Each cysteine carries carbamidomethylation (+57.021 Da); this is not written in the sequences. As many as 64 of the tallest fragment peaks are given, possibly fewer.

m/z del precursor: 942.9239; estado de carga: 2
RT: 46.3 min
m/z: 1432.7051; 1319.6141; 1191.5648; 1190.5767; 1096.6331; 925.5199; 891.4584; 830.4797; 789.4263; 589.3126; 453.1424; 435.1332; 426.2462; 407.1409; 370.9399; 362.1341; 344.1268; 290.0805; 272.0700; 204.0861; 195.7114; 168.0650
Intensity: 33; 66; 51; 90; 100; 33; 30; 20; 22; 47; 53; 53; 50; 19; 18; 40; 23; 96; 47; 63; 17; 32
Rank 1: ECYLEGDQTSLYHAAK
ID confidence: 0.90
Mods: only the fixed ones
Formula: C81H121N21O29S
Calculated mass: 1883.8360 Da
Matched intensity: 56%
Bond coverage: 7 of 15
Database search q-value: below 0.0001
Fragment matches:
| m/z | ion |
|---|---|
| 272.0700 | b2-H2O |
| 290.0805 | b2 |
| 426.2462 | y4 |
| 435.1332 | b3-H2O |
| 453.1424 | b3 |
| 589.3126 | y5 |
| 789.4263 | y7 |
| 1190.5767 | y11 |
| 1319.6141 | y12 |
| 1432.7051 | y13 |

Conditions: Organism(s): Homo sapiens. Proteolytic enzyme: trypsin. Mass spectrometer used: Orbitrap Fusion Lumos.